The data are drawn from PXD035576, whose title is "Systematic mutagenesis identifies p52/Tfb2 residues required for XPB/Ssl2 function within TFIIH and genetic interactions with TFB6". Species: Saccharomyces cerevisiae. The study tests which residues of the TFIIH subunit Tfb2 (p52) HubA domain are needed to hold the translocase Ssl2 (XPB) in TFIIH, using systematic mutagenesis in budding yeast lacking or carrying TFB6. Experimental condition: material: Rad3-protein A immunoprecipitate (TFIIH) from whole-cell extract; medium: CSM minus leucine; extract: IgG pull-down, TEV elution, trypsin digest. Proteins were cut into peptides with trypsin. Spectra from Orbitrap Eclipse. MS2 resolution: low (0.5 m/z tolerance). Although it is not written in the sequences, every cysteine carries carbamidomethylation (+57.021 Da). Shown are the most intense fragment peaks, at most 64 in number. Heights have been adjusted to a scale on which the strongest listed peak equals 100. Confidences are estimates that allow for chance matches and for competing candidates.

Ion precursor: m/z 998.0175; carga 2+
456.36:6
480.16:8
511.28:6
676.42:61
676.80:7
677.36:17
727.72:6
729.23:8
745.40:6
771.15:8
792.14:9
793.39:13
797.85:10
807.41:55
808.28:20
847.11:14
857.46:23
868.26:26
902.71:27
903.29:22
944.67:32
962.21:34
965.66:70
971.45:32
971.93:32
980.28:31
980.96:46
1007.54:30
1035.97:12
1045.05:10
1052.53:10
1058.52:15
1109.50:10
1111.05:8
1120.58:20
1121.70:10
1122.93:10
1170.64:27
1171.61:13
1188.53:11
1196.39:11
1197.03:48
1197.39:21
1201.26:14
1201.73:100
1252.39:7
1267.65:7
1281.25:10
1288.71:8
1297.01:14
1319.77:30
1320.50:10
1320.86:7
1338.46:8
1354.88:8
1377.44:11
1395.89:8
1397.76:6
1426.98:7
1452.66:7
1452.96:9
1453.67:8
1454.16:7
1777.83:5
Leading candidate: SLTQLGQFISLMPVMDSK (prob. 0.99)
Modified residues: none | Mass error: -0.6 ppm | Protein: Putative ATP-dependent RNA helicase YLR419W (YLR419W, Q06698) | Location: 1059-1076 | Organism: Saccharomyces cerevisiae | Precursor neutral mass: 1994.020 Da
Fragment annotation:
480.16  y4
676.42  y6
807.41  y7
808.28  y7 isotope
857.46  b8-H2O
1007.54  y9
1058.52  b10-NH3
1120.58  y10
1121.70  y10 isotope
1170.64  b11-H2O
1171.61  b11-H2O isotope
1267.65  y11
1319.77  b12
1395.89  y12
1452.96  y13
1777.83  y16-NH3